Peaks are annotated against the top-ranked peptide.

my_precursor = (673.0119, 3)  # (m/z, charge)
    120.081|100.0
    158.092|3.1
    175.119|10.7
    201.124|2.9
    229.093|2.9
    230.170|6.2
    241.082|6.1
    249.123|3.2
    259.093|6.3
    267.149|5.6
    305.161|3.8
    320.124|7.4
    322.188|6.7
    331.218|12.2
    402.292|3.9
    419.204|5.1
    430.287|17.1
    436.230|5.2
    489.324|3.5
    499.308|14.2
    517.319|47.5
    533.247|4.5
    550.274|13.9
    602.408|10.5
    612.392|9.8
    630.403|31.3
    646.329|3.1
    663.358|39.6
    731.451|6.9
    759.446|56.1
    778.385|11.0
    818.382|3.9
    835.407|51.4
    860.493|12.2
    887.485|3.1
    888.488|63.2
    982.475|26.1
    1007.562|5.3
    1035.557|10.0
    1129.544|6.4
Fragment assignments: imm F = 120.081, y1-NH3+ = 158.092, y1+ = 175.119, int. SI = 201.124, int. NN = 229.093, cleaved tag = 230.170, int. EE-H2O = 241.082, int. EE = 259.093, y2-NH3+ = 305.161, int. FGD = 320.124, y2+ = 322.188, b1+ = 331.218, a2+ = 402.292, y3-NH3+ = 419.204, b2+ = 430.287, y3+ = 436.230, a3+ = 489.324, b3-H2O+ = 499.308, b3+ = 517.319, y4-NH3+ = 533.247, y4+ = 550.274, a4+ = 602.408, b4-H2O+ = 612.392, b4+ = 630.403, y5-NH3+ = 646.329, y5+ = 663.358, a5+ = 731.451, b5+ = 759.446, y6+ = 778.385, y7-NH3+ = 818.382, y7+ = 835.407, a6+ = 860.493, b6+ = 888.488, y8+ = 982.475, a7+ = 1007.562, b7+ = 1035.557, y9+ = 1129.544
Sequences that fit:
  [TMT6plex]-TVSIEEFFGDLNNFR (confidence 0.99)
Formula: C89[13C]4H138N21[15N]O28; Theoretical neutral mass: 2016.0155 Da; Matched intensity: 98%; Bond coverage: 14 of 14; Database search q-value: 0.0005; Taxon: Homo sapiens; Neutral mass: 2016.014 Da; Order not shown by the fragments: none

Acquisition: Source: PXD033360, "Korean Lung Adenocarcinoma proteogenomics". The sample originates from Homo sapiens. Sample details: material: lung tissue; clinical group: never-smoker lung adenocarcinoma without EGFR or ALK alteration; extract: tryptic peptides, high-pH reversed-phase fraction, global proteome; fraction: 7. The sample was digested using trypsin. Instrument: Q Exactive (fragmentation by HCD).